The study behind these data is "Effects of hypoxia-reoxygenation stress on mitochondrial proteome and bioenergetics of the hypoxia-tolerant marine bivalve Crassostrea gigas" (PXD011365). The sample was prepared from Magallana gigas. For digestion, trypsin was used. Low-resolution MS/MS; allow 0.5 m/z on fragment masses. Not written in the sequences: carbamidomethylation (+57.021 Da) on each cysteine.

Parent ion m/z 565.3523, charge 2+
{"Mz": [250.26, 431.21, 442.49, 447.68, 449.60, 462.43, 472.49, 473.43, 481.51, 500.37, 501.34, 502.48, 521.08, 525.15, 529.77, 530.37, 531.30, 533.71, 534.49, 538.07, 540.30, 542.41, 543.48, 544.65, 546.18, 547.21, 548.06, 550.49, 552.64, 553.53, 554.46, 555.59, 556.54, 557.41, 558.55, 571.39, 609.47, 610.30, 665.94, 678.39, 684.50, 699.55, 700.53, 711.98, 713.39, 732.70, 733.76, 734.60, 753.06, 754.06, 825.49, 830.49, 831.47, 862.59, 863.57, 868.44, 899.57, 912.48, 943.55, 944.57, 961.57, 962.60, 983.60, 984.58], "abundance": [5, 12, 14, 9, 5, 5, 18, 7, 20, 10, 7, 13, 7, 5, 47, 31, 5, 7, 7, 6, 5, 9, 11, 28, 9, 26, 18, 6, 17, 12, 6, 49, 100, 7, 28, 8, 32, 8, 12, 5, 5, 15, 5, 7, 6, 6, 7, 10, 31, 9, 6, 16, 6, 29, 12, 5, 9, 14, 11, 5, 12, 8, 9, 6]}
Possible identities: {"APVYKPITLK": 0.99}
Formula: C55H92N12O13
Monoisotopic mass: 1128.6907 Da
Mass error: -0.6 ppm
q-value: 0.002
Measured neutral mass: 1128.690 Da
Peak identities: 250.26: b3-H2O | 431.21: b4 | 481.51: y8^2 | 529.77: y9^2 | 542.41: b5-NH3 | 556.54: precursor-H2O^2 | 571.39: y5 | 699.55: y6 | 700.53: y6 isotope | 862.59: y7 | 863.57: y7 isotope | 943.55: y8-H2O | 961.57: y8 | 962.60: y8 isotope | 983.60: b9 | 984.58: b9 isotope